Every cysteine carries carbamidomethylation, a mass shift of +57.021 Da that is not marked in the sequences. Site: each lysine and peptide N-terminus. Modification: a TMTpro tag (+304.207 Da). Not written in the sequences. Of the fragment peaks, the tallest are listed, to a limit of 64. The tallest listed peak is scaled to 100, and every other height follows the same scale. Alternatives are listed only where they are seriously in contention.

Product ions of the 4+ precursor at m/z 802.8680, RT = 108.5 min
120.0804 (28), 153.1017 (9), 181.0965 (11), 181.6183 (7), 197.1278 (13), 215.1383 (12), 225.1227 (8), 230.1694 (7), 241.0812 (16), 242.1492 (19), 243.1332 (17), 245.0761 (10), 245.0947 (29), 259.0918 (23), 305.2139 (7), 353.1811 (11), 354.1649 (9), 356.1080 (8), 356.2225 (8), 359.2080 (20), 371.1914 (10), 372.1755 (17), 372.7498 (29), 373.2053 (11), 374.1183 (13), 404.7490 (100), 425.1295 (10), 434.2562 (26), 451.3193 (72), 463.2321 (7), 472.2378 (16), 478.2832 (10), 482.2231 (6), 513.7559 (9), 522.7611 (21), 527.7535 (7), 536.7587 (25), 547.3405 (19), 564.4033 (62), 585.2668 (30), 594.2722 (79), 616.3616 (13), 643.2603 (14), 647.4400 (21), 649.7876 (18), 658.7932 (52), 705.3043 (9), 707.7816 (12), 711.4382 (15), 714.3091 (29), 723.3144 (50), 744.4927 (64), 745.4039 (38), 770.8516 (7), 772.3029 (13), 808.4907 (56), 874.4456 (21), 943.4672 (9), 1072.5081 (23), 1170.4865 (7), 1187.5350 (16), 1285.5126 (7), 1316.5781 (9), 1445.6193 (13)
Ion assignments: 451.3193 (y1 +K), 564.4033 (y2 +L), 711.4382 (y3 +M[Oxidation]), 356.2225 (y3 2+), 808.4907 (y4 +P), 404.7490 (y4 2+), 478.2832 (y5 2+ +F), 434.2562 (b1 +E), 547.3405 (b2 +L), 647.4400 (y3-CH4SO), 744.4927 (y4-CH4SO), 372.7498 (y4-CH4SO 2+), 616.3616 (b3-H3PO4), 745.4039 (b4-H3PO4), 874.4456 (b5-H3PO4), 1170.4865 (b7-H3PO4), 1285.5126 (b8-H3PO4), 353.1811 (int. ELQ-H2O), 354.1649 (int. EEL-H2O), 356.1080 (int. EDE-H2O), 371.1914 (int. ELQ), 372.1755 (int. EEL), 374.1183 (int. EDE), 120.0804 (Imm-F), 305.2139 (tag ion)
First choice: ELS[Phospho]EES[Phospho]EDEELQLEEFPM[Oxidation]LK
Probability correct: 0.99
Other candidates: none found
Modifications: phosphorylation on S3, phosphorylation on S6 and oxidation on M18 | Bond coverage: 7 of 19 | Source protein: DnaJ homolog subfamily C member 2 (DNAJC2, Q99543) | Residues: 58-77 | Species: Homo sapiens | Observed mass: 3207.443 Da | Order not shown by the fragments: S3-E15

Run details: Organism of origin: Homo sapiens. The sample: strain: RPE1; material: cells; tmt mix: wild type and Cdh1 mutant, barasertib and untreated. Digestion of the proteins employed trypsin. Data were collected with HCD fragmentation on Orbitrap Eclipse.